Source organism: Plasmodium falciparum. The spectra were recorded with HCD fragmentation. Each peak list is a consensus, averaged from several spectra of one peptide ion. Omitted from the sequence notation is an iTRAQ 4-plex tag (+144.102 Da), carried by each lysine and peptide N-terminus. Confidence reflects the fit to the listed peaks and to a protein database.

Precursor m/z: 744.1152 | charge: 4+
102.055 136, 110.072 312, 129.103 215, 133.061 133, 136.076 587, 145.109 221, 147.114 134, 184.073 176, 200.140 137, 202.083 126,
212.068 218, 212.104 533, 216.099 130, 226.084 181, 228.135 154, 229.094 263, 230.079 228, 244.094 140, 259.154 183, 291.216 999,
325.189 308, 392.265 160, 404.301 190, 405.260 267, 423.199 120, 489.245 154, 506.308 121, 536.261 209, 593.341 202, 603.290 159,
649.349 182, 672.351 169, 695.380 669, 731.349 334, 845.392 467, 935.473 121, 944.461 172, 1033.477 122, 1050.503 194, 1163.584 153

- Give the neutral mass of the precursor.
  2972.432 Da, which is the difference m/z − 1.00728 multiplied by 4.

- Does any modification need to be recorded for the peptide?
  No.

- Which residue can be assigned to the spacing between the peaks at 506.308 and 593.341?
  The distance between the peaks is 87.033, which fits the residue mass of serine (S), 87.032.

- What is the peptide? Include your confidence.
    QTDNQNVENADPNIIIDNNNSNTK: 0.99

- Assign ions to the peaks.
  y1 = 291.216, y2 = 392.265, y3 = 506.308, y4 = 593.341, y7 = 935.473, y8 = 1050.503, y9 = 1163.584, y11²⁺ = 695.380, b3 = 489.245, b4 = 603.290, b5 = 731.349, b6 = 845.392, b7 = 944.461, y8-NH3 = 1033.477, internal NS-H2O = 184.073, internal NI-CO = 200.140, internal NS = 202.083, internal PN = 212.104, internal NT = 216.099, internal EN-H2O = 226.084, internal NI = 228.135, internal NN = 229.094, internal DN = 230.079, internal EN = 244.094, internal PNI = 325.189, Imm-E = 102.055, whole tag = 145.109

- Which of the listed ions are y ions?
  y1, y2, y3, y4, y7, y8, y9 and y11.

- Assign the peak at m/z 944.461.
  m/z 944.461 = b7; the first 7 residues (QTDNQNV), charge 1+.